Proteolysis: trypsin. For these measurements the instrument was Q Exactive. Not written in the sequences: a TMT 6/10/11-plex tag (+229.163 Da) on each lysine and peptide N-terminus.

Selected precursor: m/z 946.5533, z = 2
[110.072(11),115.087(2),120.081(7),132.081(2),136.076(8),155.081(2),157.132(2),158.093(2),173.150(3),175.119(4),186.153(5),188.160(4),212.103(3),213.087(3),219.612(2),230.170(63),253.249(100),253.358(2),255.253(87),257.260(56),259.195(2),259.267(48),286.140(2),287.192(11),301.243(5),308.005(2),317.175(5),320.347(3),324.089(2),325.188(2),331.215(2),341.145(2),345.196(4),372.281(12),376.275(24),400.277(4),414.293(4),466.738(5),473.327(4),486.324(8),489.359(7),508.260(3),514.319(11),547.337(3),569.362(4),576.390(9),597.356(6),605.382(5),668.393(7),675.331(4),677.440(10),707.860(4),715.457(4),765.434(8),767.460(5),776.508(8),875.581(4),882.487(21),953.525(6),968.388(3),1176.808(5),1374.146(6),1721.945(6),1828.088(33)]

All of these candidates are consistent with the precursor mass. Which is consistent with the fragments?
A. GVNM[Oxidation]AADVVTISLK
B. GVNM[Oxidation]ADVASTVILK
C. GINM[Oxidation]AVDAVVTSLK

C, that is, GINM[Oxidation]AVDAVVTSLK.

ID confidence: near certain
Peak annotations:
tag ion 230.170
y1 376.275
b7-CH4SO 882.487
a2 372.281
b3 514.319
b1 287.192
y4 677.440
y3 576.390
a3 486.324
y5 776.508
y2 489.359
b5-CH4SO 668.393
b4-CH4SO 597.356
b8-CH4SO 953.525
b6-CH4SO 767.460
b2 400.277
y6 875.581
a1 259.195